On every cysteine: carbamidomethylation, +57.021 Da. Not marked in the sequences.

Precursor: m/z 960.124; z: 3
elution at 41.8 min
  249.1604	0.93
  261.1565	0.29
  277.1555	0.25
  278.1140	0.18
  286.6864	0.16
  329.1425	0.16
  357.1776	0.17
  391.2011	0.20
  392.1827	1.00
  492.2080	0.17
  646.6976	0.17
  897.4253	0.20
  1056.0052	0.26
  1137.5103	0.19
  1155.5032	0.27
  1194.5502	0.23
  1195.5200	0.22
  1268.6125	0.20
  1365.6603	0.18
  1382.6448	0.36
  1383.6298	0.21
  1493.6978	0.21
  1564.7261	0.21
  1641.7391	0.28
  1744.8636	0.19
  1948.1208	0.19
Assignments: y2 at 261.16; y7 at 897.43; y9 at 1155.50; y10 at 1268.61; y11 at 1382.64; y13 at 1641.74; y17^2+ at 1056.01; y19^2+ at 1194.55; b2 at 277.16; b3 at 392.18; y9-H2O at 1137.51; y12-NH3 at 1493.70; a2 at 249.16; int NY at 278.11; int INE at 357.18; int NYI at 391.20; int YDVN at 492.21
Matches:
1. IYDVNYINELMQNLEESKYEENK: 90%
Chemical formula: C126H192N30O45S
Share of listed intensity explained: 76%
Precursor neutral mass: 2877.350 Da

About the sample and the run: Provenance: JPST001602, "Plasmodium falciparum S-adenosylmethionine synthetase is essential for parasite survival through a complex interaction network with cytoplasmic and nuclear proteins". The sample: organism: Plasmodium falciparum; strain: NF54; extract: streptavidin pull-down of biotinylated proteins; method: nanoLC-MS/MS Orbitrap Exploris 480 DDA positive mode. Digestion protease: trypsin. Fragment ions were generated by HCD.